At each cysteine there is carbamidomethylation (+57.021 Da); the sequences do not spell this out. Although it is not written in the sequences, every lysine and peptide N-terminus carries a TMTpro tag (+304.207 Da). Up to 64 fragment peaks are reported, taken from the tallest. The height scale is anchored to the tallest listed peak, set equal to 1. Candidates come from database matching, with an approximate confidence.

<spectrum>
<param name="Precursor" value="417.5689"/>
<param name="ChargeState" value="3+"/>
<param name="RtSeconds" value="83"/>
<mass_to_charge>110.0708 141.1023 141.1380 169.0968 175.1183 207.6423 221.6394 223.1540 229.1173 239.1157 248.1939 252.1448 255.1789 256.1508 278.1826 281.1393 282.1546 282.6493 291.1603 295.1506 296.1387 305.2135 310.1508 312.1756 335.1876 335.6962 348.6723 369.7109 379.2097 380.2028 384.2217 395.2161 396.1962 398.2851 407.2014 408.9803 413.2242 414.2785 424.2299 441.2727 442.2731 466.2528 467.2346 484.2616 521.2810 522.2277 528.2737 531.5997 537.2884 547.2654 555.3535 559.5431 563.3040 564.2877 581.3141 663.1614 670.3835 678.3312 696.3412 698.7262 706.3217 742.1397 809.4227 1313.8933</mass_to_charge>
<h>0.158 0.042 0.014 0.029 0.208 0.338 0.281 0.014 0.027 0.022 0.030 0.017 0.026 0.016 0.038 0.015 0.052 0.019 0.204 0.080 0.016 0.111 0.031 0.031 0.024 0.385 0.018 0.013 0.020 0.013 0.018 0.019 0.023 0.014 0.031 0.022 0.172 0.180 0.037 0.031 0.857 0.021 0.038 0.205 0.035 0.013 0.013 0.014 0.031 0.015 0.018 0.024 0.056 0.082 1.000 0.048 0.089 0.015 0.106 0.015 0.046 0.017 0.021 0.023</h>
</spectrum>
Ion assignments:
- 581.3141: y5
- 442.2731: b1
- 335.6962: b3++
- 221.6394: b1++
- 175.1183: y1
- 484.2616: y4
- 291.1603: y5++
- 414.2785: a1
- 413.2242: y3
- 110.0708: imm H
- 305.2135: intact tag
- 696.3412: y6
- 670.3835: b3
- 564.2877: y5-NH3
- 295.1506: y2-NH3
- 563.3040: y5-H2O
- 282.1546: y5-H2O++
- 141.1023: int PA-CO
- 278.1826: b2++
- 467.2346: y4-NH3
- 312.1756: y2
- 407.2014: int PATH
- 310.1508: int ATH
- 169.0968: int PA
- 229.1173: int ID
- 396.1962: y3-NH3
- 809.4227: y7
- 466.2528: y4-H2O
- 395.2161: y3-H2O
- 282.6493: y5-NH3++
- 384.2217: b4++
- 555.3535: b2
- 348.6723: y6++
- 678.3312: y6-H2O
Peptide: HIDPATHR, probability 99%
Error: -0.3 ppm; Share of listed intensity explained: 83%; Protein's organism: Homo sapiens; Observed mass: 1249.685 Da; Order not fixed by the main ion series: none

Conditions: The sample was sourced from Homo sapiens. The sample: run type: fraction series; material: spinal cord tissue; extract: high-pH reversed-phase peptide fraction; fraction: 58. Proteolytic enzyme: trypsin. Setup: Orbitrap Astral, HCD.